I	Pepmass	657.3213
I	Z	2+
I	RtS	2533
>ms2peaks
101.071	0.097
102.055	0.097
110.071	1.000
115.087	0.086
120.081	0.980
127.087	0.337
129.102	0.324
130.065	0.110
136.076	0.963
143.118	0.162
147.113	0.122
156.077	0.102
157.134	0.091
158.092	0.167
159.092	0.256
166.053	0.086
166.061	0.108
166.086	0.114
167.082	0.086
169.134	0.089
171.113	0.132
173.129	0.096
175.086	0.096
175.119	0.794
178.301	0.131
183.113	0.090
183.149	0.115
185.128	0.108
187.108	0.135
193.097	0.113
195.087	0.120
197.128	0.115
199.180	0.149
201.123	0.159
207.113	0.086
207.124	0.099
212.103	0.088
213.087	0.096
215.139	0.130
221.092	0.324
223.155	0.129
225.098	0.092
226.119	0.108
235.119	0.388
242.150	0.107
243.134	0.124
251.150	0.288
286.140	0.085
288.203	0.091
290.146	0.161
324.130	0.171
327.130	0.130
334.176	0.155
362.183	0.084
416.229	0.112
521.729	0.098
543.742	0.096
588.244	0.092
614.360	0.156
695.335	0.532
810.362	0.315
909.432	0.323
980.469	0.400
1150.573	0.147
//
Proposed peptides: {"YGLAVDYLEDR": 0.99}
Molecular formula: C59H88N14O20; Calculated mass: 1312.6299 Da; Intensity explained: 36%; Bond coverage: 8 of 10; Protein: MOSC domain-containing protein (O3P69_015956, A0AAW0T996); Residues: 115-125; Species: Scylla paramamosain
Fragment matches: [(136.076, "immonium Y"), (175.119, "y1"), (695.335, "y5"), (980.469, "y8"), (221.092, "b2"), (909.432, "y7"), (810.362, "y6"), (158.092, "y1-NH3"), (290.146, "y2"), (334.176, "b3"), (1150.573, "y10"), (193.097, "a2"), (242.150, "internal GLA"), (102.055, "immonium E"), (286.140, "internal AVD")]

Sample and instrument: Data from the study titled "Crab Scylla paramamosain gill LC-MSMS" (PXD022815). The sample was taken from Scylla paramamosain. Proteolytic enzyme: trypsin. Spectra were recorded on Orbitrap Fusion Lumos using HCD fragmentation.